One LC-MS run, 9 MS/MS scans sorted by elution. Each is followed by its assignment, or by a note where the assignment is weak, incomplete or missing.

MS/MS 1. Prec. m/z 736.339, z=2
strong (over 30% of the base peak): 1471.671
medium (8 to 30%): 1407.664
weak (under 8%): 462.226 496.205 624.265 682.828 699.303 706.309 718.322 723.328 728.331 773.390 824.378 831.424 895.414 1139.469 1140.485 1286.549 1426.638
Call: (cam)-KFEDATVQSDM(ox)K
Reliability: tentative
Peak identities:
y4: 496.21
y5: 624.27
y6: 723.33
y7: 824.38
y8: 895.41
y10: 1139.47
y11: 1286.55
b3: 462.23
y6-NH3: 706.31
prec: 1471.67

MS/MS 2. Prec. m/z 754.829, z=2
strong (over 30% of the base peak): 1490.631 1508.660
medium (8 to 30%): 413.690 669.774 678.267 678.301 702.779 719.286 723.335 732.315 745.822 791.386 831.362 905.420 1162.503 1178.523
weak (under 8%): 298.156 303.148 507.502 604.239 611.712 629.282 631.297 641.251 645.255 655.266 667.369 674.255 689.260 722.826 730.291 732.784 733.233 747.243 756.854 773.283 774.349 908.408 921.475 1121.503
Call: (cam)-LC(cam)GDTNLNNM(ox)QR
Reliability: good
Elemental formula: C57H97N21O23S2
Bonds covered: 6 of 11
Peak identities:
y5: 678.30
y6: 791.39
y7: 905.42
y9: 1121.50
y10: 1178.52
y11++: 669.77
b5: 604.24
b7: 831.36
y6-NH3: 774.35
a2: 303.15
prec-H2O++: 745.82
prec: 1508.66

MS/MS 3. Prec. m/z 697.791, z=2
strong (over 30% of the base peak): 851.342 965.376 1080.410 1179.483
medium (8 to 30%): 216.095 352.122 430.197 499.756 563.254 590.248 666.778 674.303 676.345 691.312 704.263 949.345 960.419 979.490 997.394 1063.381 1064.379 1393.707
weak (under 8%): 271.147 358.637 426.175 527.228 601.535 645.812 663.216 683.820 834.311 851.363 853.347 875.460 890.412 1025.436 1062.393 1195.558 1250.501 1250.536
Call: (cam)-SAVDNC(cam)QDSWR
Reliability: fair
Peak identities:
y4: 563.25
y5: 691.31
y6: 851.34
y6++: 426.18
y7: 965.38
y8: 1080.41
y9: 1179.48
y9++: 590.25
y10: 1250.50
b2: 216.10
b4: 430.20
b6: 704.26
y6-NH3: 834.31
y8-H2O: 1062.39
y8-NH3: 1063.38
y8-NH3 13C: 1064.38

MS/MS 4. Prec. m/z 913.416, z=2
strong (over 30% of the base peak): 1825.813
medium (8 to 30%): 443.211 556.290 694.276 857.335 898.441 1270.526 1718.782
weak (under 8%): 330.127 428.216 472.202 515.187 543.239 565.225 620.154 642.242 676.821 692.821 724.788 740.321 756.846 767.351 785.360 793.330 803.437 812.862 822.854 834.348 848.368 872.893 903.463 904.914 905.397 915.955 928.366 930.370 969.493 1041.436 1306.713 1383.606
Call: IAEEINN(deam)IAYEM(ox)ENR
Reliability: fair
Alternative assignments: IAEEIN(deam)NIAYEM(ox)ENR, speculative
Positional isomers that this scan does not fully resolve.
Peak identities for the first candidate:
y4: 565.23
y5: 694.28
y6: 857.34
y7: 928.37
y10: 1270.53
y11: 1383.61
b4: 443.21
b5: 556.29
b7: 785.36
b8: 898.44
b9: 969.49
y14-NH3++: 848.37
b7-H2O: 767.35
prec-NH3++: 904.91
prec: 1825.81
internal AEE: 330.13
internal EINN(deam): 472.20

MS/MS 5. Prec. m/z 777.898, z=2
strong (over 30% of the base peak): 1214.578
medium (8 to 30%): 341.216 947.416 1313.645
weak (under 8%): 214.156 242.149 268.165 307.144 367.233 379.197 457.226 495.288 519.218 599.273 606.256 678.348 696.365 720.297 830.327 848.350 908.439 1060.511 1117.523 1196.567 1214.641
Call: (cam)-AIVPGIVQNSPDC(cam)K
Reliability: fair
Peak identities:
y2: 307.14
y4: 519.22
y5: 606.26
y6: 720.30
y7: 848.35
y8: 947.42
y9: 1060.51
y10: 1117.52
y11: 1214.58
y12: 1313.65
b2: 242.15
b3: 341.22
b5: 495.29
y7-H2O: 830.33
y11-H2O: 1196.57
y11-NH3++: 599.27
a2: 214.16
internal PGI: 268.17
internal IVPG: 367.23

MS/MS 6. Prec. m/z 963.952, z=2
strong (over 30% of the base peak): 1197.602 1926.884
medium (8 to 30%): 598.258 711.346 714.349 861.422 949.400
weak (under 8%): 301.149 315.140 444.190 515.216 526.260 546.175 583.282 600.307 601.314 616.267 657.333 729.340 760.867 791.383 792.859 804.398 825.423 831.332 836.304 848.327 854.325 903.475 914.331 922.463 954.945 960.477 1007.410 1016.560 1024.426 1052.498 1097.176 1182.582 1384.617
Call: (cam)-EYGFQDNLVFNPANNK
Reliability: tentative
Peak identities:
y6: 657.33
y7: 804.40
y8: 903.48
y9: 1016.56
y13++: 760.87
b8: 1024.43
b11: 1384.62
y5-NH3: 526.26
b8-NH3: 1007.41
prec-H2O++: 954.95

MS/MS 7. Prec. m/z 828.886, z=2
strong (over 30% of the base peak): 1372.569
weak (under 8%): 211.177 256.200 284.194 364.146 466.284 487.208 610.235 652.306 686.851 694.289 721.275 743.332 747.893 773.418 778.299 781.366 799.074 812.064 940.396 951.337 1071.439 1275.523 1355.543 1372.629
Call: no confident match

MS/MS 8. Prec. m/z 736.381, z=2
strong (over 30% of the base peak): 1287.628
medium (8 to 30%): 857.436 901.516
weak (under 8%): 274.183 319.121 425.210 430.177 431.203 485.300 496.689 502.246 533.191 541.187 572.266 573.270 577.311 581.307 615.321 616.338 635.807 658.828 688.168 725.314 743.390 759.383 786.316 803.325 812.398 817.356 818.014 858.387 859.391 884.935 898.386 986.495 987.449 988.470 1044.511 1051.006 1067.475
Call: not identified

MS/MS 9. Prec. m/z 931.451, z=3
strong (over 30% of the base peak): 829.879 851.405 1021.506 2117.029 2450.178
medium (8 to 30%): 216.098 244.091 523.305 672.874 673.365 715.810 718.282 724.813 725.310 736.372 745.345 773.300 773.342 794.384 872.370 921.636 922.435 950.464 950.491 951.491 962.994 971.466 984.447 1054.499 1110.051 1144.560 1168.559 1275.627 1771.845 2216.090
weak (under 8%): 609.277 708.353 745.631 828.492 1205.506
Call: D(cam)AVYAVSC(cam)HPYQPLIAVGSVC(cam)GMIK
Reliability: speculative
Alternative assignments: (cam)-DAVYAVSC(cam)HPYQPLIAVGSVC(cam)GMIK, speculative
Positional isomers that this scan does not fully resolve.
Peak identities for the first candidate:
y7: 794.38
y8: 851.41
y9: 950.49
y10: 1021.51
y13++: 672.87
y19: 2117.03
y20: 2216.09
y22: 2450.18
b2: 244.09
b12++: 724.81
b13++: 773.34
b14++: 829.88
b15: 1771.85
b17++: 971.47
b7-H2O: 745.35
b12-H2O++: 715.81
a2: 216.10
b12++ 13C: 725.31
y9 13C: 951.49

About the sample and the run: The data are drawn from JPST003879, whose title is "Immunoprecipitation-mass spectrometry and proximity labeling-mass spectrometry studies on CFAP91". The sample was prepared from Mus musculus. Experimental condition: method: nanoLC-MS/MS, timsTOF Pro. Protein cleavage by trypsin.